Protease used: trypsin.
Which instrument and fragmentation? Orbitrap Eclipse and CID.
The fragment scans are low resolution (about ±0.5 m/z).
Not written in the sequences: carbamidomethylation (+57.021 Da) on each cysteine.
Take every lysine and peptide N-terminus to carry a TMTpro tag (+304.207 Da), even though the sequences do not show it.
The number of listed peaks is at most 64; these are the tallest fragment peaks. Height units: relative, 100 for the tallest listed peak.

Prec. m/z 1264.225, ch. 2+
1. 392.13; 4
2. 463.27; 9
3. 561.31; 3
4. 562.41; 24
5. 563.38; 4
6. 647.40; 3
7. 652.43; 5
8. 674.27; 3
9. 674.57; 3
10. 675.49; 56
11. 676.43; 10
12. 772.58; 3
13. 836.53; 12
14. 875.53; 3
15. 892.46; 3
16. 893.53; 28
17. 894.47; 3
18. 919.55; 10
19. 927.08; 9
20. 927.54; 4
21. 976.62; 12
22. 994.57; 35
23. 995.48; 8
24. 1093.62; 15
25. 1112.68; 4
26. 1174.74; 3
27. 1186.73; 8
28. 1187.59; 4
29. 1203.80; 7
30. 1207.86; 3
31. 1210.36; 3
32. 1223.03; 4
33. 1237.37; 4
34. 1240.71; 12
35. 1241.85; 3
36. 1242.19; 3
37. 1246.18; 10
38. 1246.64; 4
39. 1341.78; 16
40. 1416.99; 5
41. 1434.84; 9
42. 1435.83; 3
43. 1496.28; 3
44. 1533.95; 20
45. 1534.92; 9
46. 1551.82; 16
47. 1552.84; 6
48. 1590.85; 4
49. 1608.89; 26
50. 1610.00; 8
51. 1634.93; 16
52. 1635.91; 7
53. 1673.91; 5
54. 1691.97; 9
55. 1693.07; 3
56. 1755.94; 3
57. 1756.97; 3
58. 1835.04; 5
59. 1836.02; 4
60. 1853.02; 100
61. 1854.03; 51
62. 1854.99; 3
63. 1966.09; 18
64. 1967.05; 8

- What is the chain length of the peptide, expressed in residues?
  20 amino acid residues.

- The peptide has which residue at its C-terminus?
  Lysine [K].

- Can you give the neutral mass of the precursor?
  By the relation M = (m/z − 1.00728) × 2, M is 2526.435 Da.

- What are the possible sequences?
  SAVLPFGPLTFVTGPSGSGK (99%)

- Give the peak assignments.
  y_16 (1853.02) | b_4 (675.49) | y_16+i (1854.03) | y_8 (994.57) | y_7 (893.53) | y_14 (1608.89) | b_3 (562.41) | b_12 (1533.95) | y_17 (1966.09) | y_13 (1551.82) | y_11 (1341.78) | b_13 (1634.93) | y_9 (1093.62) | y_6 (836.53) | y_10 (1240.71) | b_7 (976.62) | b_4+i (676.43) | b_6 (919.55) | b_2 (463.27) | b_14 (1691.97) | y_16²⁺ (927.08) | b_12+i (1534.92) | b_11 (1434.84) | y_14+i (1610.00) | y_17+i (1967.05) | b_9 (1186.73) | y_8+i (995.48) | b_13+i (1635.91) | y_13+i (1552.84) | y_16-H2O (1835.04) | b_14-H2O (1673.91) | y_4 (652.43) | y_14-H2O (1590.85) | b_1 (392.13) | b_9+i (1187.59) | b_3+i (563.38) | a_4 (647.40) | y_15 (1755.94) | y_7+i (894.47) | b_14+i (1693.07) | b_11+i (1435.83) | y_7-H2O (875.53) | b_5 (772.58) | y_15+i (1756.97) | y_10+i (1241.85)

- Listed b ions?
  b1, b2, b3, b4, b5, b6, b7, b9, b11, b12, b13 and b14.

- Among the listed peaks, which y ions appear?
  y4, y6, y7, y8, y9, y10, y11, y13, y14, y15, y16 and y17.

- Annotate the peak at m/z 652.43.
  The peak at m/z 652.43 is assigned to y_4, which represents the last 4 residues (GSGK), charge 1+.